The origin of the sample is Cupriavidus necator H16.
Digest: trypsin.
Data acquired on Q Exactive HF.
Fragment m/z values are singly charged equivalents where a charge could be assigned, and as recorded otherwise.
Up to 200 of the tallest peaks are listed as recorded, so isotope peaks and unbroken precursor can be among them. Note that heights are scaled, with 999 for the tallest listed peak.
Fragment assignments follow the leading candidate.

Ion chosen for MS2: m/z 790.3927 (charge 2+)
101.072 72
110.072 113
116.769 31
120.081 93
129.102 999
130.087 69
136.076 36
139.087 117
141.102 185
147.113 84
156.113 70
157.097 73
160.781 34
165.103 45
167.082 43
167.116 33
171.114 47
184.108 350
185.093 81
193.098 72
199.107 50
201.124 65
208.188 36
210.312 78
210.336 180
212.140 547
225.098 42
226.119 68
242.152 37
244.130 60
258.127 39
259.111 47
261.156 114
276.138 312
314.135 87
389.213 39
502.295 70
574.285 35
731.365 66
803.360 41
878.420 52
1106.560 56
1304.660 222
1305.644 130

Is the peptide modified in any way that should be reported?
Yes, report oxidation on M1.

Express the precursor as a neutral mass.
Mass (neutral) 1578.771 Da, computed as (m/z − 1.00728) × 2.

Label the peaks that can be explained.
y1 at 147.11, y2 at 261.16, y3 at 389.21, y4 at 502.30, y6 at 731.37, y7 at 878.42, y9 at 1106.56, y11 at 1304.66, b2 at 276.14, y1-H2O at 129.10, y1-NH3 at 130.09, y2-NH3 at 244.13, b2-CH4SO at 212.14, b2-H2O at 258.13, b2-NH3 at 259.11, int(PTD) at 314.14, int(PTDLF) at 574.29, imm(Q) at 101.07, imm(F) at 120.08

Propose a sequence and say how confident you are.
M(ox)KPTDLFNDLQNK
Posterior probability: 0.99

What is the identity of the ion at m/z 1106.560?
The peak at m/z 1106.560 is assigned to y9, which represents the last 9 residues (DLFNDLQNK), charge 1+.

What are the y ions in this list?
y1, y2, y3, y4, y6, y7, y9 and y11.

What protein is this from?
Ubiquinone biosynthesis accessory factor UbiK (ubiK, Q0KEV2), residues 1 to 13.